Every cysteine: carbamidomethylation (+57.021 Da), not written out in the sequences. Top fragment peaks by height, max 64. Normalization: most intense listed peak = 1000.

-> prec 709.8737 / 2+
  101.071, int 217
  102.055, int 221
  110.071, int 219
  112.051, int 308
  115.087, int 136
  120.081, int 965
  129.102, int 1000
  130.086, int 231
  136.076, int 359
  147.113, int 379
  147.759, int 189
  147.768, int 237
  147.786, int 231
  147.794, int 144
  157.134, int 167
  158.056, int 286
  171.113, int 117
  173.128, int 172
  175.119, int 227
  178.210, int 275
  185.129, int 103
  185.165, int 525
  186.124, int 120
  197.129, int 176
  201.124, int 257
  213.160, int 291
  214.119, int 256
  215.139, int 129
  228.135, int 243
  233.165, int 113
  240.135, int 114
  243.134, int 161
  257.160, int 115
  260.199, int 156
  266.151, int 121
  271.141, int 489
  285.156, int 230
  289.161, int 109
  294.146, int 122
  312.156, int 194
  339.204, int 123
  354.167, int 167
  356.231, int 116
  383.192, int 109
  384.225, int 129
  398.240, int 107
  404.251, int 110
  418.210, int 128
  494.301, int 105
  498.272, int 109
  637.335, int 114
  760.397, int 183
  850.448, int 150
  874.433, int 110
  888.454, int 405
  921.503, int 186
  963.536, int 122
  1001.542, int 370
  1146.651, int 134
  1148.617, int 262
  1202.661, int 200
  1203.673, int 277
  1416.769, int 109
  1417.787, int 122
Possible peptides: {"(+42.01)-N(+0.98)LFIQTDAAINR": "75%", "(+42.01)-NLFIQTDAAINR as its M+1 isotope": "15%"}
The 1 Da shift has two readings: isotope or deamidation.
Neutral mass: 1417.733 Da
Annotated peaks (first sequence):
101.071 imm. Q
120.081 imm. F
175.119 y1
243.134 a2
289.161 y2
418.210 b3
760.397 b6
888.454 y8
1001.542 y9
1148.617 y10

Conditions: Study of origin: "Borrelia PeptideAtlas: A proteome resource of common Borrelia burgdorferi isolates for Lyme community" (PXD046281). Material from Borreliella burgdorferi was analysed. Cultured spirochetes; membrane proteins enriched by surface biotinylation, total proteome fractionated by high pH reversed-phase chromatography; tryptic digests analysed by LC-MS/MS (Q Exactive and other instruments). Recorded for this sample: run type: fraction series; strain: B31-5A4; extract: total proteome, high pH reversed-phase fractionation; fraction: fraction 2.